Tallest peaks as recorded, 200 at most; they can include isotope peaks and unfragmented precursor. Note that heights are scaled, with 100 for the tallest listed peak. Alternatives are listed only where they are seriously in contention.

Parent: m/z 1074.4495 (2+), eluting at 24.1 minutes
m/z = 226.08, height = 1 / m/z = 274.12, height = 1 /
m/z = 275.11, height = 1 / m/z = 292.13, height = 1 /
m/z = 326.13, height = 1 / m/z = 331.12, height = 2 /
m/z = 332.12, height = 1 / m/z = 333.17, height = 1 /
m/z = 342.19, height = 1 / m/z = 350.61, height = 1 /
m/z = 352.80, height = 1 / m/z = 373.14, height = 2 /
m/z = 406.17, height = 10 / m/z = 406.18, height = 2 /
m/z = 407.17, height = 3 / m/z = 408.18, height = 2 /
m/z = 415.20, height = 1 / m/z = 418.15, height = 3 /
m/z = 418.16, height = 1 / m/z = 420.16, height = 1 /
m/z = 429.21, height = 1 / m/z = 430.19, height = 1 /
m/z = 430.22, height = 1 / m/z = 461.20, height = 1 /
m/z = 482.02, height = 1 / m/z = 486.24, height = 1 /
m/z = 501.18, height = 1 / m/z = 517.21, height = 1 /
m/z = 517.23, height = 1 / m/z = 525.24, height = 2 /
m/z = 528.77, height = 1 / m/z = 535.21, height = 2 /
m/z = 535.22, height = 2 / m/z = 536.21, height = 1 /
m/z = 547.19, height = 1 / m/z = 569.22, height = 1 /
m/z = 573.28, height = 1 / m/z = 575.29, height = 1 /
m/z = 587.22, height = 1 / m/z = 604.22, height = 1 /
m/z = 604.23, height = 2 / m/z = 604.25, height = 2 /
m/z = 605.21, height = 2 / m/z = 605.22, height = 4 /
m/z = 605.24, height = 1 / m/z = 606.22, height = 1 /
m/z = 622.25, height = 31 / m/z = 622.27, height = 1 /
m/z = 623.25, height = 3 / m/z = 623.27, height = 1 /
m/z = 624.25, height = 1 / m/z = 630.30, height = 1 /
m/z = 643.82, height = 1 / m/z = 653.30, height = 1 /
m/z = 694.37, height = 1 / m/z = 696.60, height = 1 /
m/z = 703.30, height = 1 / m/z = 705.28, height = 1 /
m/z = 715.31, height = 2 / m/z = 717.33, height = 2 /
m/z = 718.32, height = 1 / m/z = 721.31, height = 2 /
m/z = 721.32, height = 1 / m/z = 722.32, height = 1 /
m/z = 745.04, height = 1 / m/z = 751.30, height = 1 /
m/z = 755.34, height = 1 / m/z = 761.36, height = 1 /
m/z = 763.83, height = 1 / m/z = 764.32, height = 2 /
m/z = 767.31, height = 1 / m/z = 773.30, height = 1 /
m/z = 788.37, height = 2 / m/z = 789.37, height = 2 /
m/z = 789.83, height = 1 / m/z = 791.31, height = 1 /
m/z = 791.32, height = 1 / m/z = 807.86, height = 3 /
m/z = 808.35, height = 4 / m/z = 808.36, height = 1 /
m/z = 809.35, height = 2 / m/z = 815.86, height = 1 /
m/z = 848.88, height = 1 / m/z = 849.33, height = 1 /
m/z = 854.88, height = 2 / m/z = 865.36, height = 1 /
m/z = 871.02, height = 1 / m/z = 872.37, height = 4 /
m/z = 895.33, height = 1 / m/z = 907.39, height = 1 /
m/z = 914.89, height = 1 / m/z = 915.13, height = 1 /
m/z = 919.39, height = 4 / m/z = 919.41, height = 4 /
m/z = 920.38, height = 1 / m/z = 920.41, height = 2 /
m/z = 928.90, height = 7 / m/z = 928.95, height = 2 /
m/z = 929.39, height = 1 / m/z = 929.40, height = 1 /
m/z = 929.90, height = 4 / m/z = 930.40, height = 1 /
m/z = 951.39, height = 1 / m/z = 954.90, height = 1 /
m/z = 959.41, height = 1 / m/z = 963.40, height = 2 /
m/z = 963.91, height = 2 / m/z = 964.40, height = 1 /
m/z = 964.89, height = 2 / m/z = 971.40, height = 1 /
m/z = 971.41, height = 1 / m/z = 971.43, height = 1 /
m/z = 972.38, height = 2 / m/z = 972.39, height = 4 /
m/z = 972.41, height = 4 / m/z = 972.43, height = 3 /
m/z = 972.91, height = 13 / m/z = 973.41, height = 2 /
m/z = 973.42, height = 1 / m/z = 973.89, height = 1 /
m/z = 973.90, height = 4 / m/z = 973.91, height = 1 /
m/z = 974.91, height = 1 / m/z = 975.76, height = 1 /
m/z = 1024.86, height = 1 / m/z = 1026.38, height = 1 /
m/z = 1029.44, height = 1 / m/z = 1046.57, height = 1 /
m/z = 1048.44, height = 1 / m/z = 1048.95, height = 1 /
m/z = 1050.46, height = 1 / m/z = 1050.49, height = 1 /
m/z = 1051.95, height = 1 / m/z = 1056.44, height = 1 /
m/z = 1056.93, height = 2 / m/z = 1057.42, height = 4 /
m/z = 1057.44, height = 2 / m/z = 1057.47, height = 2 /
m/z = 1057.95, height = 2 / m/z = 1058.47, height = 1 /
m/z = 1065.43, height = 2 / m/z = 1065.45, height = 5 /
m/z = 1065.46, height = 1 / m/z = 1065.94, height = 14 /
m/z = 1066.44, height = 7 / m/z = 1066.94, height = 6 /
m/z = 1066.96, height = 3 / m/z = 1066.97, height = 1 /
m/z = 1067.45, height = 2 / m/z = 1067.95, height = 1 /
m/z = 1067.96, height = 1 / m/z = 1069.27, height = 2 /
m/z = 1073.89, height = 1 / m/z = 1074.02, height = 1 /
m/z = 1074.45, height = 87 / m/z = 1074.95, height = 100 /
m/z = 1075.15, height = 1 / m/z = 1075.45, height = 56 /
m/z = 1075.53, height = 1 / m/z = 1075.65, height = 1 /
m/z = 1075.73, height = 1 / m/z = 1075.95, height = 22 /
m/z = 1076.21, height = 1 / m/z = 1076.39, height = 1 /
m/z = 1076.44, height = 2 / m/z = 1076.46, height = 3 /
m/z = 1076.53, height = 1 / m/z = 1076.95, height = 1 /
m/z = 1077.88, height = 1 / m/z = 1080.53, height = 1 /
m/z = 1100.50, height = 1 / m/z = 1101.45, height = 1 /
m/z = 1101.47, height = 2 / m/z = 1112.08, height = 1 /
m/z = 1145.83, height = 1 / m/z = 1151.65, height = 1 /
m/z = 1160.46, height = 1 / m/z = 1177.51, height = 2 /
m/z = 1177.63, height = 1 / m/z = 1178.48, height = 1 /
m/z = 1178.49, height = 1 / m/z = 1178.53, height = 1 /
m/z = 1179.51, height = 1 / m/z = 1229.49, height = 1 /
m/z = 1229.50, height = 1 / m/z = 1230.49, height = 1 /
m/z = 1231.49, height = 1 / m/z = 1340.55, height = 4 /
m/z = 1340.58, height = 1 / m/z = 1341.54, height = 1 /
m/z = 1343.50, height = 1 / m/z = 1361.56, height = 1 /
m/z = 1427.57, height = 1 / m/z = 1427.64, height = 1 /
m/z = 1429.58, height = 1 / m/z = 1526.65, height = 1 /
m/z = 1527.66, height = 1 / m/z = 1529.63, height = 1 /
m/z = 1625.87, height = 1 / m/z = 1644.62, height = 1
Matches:
#1 RAGGSGSGSAMEEYSVSENSW (confidence 0.99)
Molecular formula: C87H130N26O36S | Calculated monoisotopic mass: 2146.8862 Da | Intensity explained: 65% | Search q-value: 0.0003 | From protein: Seminal vesicle secretory protein 5 (Svs5, P30933) | Protein's organism: Mus musculus | Neutral mass: 2146.884 Da | Order not shown by the fragments: R1-G4
Labelled peaks: p 2+ isotope at 1074.95, p 2+ at 1074.45, p 2+ 2nd isotope at 1075.45, y5 at 622.25, p-NH3 2+ at 1065.94, y3 at 406.17, b19 2+ at 928.90, p-NH3 2+ isotope at 1066.44, p-NH3 2+ 2nd isotope at 1066.94, p-H2O 2+ at 1065.45, b20 2+ at 972.41, b14 at 1340.55, y5-NH3 at 605.22, y7 at 808.35, b11 at 919.41, y3 isotope at 407.17, y5 isotope at 623.25, b11 isotope at 920.41, y6 at 721.31, b10 at 788.37, b20-H2O 2+ at 963.40, y4 at 535.22, y5-H2O at 604.23, b20-H2O 2+ isotope at 963.91, y3 2nd isotope at 408.18, b13 at 1177.51, y7 isotope at 809.35, b9 at 717.33, y4-H2O at 517.21, b19 2+ isotope at 929.39, b5 at 429.21, b15-H2O 2+ at 705.28, y2 at 292.13, y7-NH3 at 791.32, y2-H2O at 274.12, y8 at 971.43, b19-NH3 2+ at 920.38, b4 at 342.19, y6-H2O at 703.30, b19 2+ isotope at 929.40, y5-NH3 isotope at 606.22, b16 2+ at 763.83, y10 at 1229.50, b6 at 486.24, int SENS at 418.16, b14 isotope at 1341.54, b7 at 573.28, b13-NH3 at 1160.46, b15 at 1427.57, b16 at 1526.65, b16 isotope at 1527.66, b8 at 630.30, b12 at 1048.44, y11-NH3 at 1343.50, y15-H2O at 1644.62

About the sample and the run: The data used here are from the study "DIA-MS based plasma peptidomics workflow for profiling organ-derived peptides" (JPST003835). Organism of origin: Mus musculus. The study builds a DIA-MS peptidomics workflow for mouse plasma, using organ-derived peptides to make empirical spectral libraries. Peptide extracts from plasma and eleven organs were acquired by DDA and DIA, used to build libraries, and then applied to plasma DIA data. Sample conditions: material: muscle; extract: endogenous peptide extract. The peptides under study were measured in the absence of a protease digestion step. Which instrument? timsTOF HT.